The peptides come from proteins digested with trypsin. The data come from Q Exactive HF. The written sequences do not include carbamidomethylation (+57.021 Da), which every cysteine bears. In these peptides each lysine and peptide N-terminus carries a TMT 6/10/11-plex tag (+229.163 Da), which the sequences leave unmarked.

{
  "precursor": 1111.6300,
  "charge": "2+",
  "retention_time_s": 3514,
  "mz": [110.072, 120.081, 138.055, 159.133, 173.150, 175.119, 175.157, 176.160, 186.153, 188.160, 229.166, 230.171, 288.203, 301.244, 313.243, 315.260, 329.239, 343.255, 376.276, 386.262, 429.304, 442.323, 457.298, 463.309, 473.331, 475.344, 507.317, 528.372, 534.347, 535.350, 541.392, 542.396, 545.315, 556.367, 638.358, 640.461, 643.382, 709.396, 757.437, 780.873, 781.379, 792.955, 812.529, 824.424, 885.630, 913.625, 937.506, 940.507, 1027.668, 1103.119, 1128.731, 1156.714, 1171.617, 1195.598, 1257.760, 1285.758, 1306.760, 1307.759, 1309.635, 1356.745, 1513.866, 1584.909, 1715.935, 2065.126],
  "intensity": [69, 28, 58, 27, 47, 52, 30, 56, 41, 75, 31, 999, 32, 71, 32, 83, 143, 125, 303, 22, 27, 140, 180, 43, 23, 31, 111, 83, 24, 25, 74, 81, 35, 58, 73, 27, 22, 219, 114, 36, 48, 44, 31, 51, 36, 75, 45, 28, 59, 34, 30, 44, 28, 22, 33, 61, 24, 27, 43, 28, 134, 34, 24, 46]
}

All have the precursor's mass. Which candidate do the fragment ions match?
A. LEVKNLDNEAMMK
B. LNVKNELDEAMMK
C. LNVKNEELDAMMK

Answer: C (LNVKNEELDAMMK). Matched b and y ions stand at 11 for A, 18 for B and 22 for C.

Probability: 0.99
Assignments: 230.171 whole tag; 315.260 a_1; 343.255 b_1; 376.276 y_1; 429.304 a_2; 457.298 b_2; 507.317 y_2; 528.372 a_3; 556.367 b_3; 638.358 y_3; 643.382 b_7++; 709.396 y_4; 757.437 b_9++; 792.955 b_10++; 824.424 y_5; 885.630 a_4; 913.625 b_4; 937.506 y_6; 940.507 y_12++; 1027.668 b_5; 1103.119 prec-NH3++; 1156.714 b_6; 1195.598 y_8; 1257.760 a_7; 1285.758 b_7; 1309.635 y_9; 1513.866 b_9; 1584.909 b_10; 1715.935 b_11